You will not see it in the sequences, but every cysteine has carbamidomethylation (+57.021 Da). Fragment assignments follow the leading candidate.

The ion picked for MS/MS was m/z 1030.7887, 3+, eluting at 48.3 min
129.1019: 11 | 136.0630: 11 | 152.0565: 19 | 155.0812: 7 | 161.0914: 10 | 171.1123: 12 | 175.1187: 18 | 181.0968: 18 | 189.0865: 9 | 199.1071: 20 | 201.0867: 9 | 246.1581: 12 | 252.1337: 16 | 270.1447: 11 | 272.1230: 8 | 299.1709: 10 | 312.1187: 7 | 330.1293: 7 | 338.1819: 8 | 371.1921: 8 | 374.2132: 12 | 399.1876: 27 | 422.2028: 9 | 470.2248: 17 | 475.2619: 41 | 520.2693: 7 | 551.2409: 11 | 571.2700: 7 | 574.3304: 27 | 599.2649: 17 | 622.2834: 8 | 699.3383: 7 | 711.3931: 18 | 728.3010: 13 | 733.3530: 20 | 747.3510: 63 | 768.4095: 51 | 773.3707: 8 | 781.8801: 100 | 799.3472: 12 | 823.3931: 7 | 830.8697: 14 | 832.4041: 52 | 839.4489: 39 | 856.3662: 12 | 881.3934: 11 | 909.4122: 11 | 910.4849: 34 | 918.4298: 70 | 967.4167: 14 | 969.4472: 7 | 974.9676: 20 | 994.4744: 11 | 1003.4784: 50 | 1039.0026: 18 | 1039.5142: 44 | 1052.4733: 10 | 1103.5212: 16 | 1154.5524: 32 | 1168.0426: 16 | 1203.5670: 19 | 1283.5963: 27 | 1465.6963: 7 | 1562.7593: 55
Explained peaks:
y15-98^2: 781.8801
y18-98^2: 918.4298
y15-98: 1562.7593
y16-98^2: 832.4041
y7: 768.4095
y20-98^2: 1003.4784
y4: 475.2619
y8: 839.4489
y9: 910.4849
y11: 1154.5524
internal-PTAE: 399.1876
y12: 1283.5963
y5: 574.3304
y14-98^2: 733.3530
internal-TP: 199.1071
y19-98^2: 974.9676
y24-98^2: 1203.5670
y6: 711.3931
y1: 175.1187
y21-98^2: 1039.0026
internal-TP-18: 181.0968
internal-PTAEAE: 599.2649
internal-PTAEA: 470.2248
y23-98^2: 1168.0426
internal-PTA-18: 252.1337
y22-98^2: 1103.5212
y15^2: 830.8697
y18^2: 967.4167
internal-GI: 171.1123
y2: 246.1581
y3: 374.2132
internal-PTA: 270.1447
y16^2: 881.3934
a2: 161.0914
y20^2: 1052.4733
internal-AGIG: 299.1709
b2: 189.0865
internal-AE: 201.0867
internal-HVT: 338.1819
internal-TPTA: 371.1921
internal-AEA: 272.1230
y14-98: 1465.6963
internal-EAE: 330.1293
internal-EAE-18: 312.1187
y10^2: 520.2693
ID: STPTAEAEEAGIGDTPS(ph)LEDEAAGHVTQAR
ID confidence: secure
Runners-up: nothing close
PTMs: phosphorylation on S17; Chemical formula: C123H197N36O55P; Calculated mass: 3089.3463 Da; Error: -0.6 ppm; Share of listed intensity explained: 79%; Bonds covered: 17 of 29; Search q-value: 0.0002; Protein: Isoform Tau-B of Microtubule-associated protein tau (MAPT, P10636-4); Protein positions: 68-97; Measured neutral mass: 3089.344 Da; Order not shown by the fragments: S1-T2, P3-A10, G11-I12, G13-D14, P16-L18

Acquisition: Sample from Homo sapiens. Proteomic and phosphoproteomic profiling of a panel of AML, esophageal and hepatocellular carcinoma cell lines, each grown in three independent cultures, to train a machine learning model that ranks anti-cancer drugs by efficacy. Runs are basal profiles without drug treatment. Experimental condition: material: cancer cell line. Digest: trypsin. The measurements were made on Q Exactive Plus.